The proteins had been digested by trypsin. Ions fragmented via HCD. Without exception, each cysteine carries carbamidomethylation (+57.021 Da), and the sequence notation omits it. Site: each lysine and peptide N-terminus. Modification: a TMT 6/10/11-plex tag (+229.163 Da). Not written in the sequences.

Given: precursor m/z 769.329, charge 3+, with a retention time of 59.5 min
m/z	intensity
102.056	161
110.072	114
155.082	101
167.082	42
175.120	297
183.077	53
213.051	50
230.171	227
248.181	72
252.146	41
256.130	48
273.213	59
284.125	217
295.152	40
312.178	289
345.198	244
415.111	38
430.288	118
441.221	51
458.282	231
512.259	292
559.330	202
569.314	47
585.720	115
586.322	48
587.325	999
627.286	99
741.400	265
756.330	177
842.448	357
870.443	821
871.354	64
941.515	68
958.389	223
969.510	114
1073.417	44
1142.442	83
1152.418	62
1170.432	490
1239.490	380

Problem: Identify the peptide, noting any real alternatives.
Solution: DLEPGEVPS(+79.97)DSDEDAEHR, probability 99%

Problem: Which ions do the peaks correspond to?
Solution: 102.06 imm(E); 110.07 imm(H); 155.08 int PG; 175.12 y1+; 230.17 tag ion; 284.13 int EPG; 295.15 y2-NH3+; 312.18 y2+; 345.20 b1+; 430.29 a2+; 441.22 y3+; 458.28 b2+; 512.26 y4+; 559.33 a3+; 569.31 b3-H2O+; 587.33 b3+; 627.29 y5+; 741.40 b5+; 756.33 y6+; 842.45 a6+; 870.44 b6+; 871.35 y7+; 941.52 a7+; 958.39 y8+; 969.51 b7+; 1073.42 y9+; 1142.44 y10-H3PO4+; 1239.49 y11-H3PO4+

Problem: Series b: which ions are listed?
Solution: b1, b2, b3, b5, b6 and b7.

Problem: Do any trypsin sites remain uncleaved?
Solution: Zero missed sites.